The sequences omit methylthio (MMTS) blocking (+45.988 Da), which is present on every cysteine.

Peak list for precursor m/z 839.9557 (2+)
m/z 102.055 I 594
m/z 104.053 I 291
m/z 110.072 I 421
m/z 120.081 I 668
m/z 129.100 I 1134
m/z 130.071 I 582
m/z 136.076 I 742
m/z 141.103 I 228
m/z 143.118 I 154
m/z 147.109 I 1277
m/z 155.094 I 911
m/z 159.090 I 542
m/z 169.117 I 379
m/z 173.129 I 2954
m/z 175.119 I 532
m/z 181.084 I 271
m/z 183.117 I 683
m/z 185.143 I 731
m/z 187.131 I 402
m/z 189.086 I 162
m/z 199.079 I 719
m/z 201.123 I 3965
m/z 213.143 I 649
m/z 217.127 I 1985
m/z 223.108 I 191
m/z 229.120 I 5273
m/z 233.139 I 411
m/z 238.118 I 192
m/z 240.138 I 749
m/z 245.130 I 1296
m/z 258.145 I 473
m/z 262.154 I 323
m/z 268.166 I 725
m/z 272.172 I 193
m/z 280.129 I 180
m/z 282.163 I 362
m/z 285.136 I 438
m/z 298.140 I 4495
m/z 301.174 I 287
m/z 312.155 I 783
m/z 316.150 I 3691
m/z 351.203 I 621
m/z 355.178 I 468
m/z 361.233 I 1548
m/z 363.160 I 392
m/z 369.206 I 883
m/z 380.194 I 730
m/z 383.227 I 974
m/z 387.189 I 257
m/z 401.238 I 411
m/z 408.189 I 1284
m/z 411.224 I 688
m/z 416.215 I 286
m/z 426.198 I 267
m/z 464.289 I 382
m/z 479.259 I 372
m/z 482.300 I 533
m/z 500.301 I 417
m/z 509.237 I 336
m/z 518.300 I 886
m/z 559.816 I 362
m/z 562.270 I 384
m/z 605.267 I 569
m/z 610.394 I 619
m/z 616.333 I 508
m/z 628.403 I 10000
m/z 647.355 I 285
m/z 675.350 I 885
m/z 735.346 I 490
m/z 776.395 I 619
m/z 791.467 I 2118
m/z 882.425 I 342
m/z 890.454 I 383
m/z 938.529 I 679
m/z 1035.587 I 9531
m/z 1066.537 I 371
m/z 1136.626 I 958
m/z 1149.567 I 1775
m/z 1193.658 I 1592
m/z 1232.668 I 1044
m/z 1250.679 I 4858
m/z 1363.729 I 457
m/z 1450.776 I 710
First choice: VESIGGTPFYPGITLK
Probability correct: 0.99
Elemental formula: C79H123N17O23 | Mass error: -0.6 ppm | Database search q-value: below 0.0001 | Residues the ladder does not order: V1-E2, P11-K16
Peaks accounted for: 628.403 -> y6 | 791.467 -> y7 +Y | 938.529 -> y8 +F | 1035.587 -> y9 +P | 518.300 -> y9(2+) | 1136.626 -> y10 +T | 1193.658 -> y11 +G | 1250.679 -> y12 +G | 1450.776 -> y14 +SI | 229.120 -> b2 +VE | 316.150 -> b3 +S | 610.394 -> y6-18 | 559.816 -> y10-18(2+) | 1232.668 -> y12-18 | 298.140 -> b3-18 | 411.224 -> b4-18 | 201.123 -> a2 | 245.130 -> internal PF | 258.145 -> internal SIG | 268.166 -> internal PGI | 387.189 -> internal ESIG | 482.300 -> internal PGITL | 509.237 -> internal TPFY | 562.270 -> internal PFYPG | 675.350 -> internal PFYPGI | 102.055 -> Imm-E | 120.081 -> Imm-F | 136.076 -> Imm-Y

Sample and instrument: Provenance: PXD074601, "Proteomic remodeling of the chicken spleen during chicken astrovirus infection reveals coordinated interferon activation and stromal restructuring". The material is from Gallus gallus. The sample: strain: specific-pathogen-free White Leghorn; material: spleen; time: 4 days post-infection. The proteins had been digested by trypsin. Measurements were performed with Q Exactive as the instrument.